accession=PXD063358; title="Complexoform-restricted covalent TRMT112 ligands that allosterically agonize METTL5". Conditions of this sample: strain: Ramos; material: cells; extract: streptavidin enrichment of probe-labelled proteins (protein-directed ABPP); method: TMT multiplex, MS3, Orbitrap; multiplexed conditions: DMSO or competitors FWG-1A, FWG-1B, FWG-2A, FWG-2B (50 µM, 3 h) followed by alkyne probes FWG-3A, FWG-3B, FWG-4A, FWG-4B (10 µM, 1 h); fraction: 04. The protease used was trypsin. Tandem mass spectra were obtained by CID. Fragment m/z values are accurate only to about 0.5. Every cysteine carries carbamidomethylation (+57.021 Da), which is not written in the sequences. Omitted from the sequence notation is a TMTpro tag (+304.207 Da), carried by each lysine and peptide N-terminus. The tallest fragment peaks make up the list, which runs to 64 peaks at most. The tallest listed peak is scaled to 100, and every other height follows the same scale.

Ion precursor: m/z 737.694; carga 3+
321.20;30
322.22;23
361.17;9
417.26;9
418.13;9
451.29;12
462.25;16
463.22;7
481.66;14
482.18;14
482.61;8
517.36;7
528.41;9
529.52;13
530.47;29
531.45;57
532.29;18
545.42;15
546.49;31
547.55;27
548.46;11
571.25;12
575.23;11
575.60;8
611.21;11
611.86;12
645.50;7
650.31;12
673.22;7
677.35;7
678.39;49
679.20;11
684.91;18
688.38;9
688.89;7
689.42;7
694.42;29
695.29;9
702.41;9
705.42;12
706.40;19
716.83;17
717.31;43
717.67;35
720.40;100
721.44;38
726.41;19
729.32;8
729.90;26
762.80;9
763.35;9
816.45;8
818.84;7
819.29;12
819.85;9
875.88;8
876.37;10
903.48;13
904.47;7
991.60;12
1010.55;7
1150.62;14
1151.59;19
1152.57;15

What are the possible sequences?
#1 EHM[+15.9949]DEVCSSQLLTSVR: near certain, 99%

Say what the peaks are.
531.45  b6 2+
462.25  y4
481.66  b5 2+
1150.62  y10
903.48  y8
571.25  b2
819.29  b11 2+
611.21  b7 2+
575.23  y5
361.17  y3
417.26  b4 2+
762.80  b10 2+
688.38  y6
816.45  y7
875.88  b12 2+
904.47  y8 iso1
463.22  y4 iso1

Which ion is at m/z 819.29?
The ion observed at m/z 819.29 is b11 2+. It represents the first 11 residues (EHMDEVCSSQL), charge 2+.

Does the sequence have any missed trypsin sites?
No.

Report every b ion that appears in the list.
b2, b4, b5, b6, b7, b10, b11 and b12.

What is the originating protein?
Pericentriolar material 1 protein (PCM1, Q15154), residues 1610 to 1625.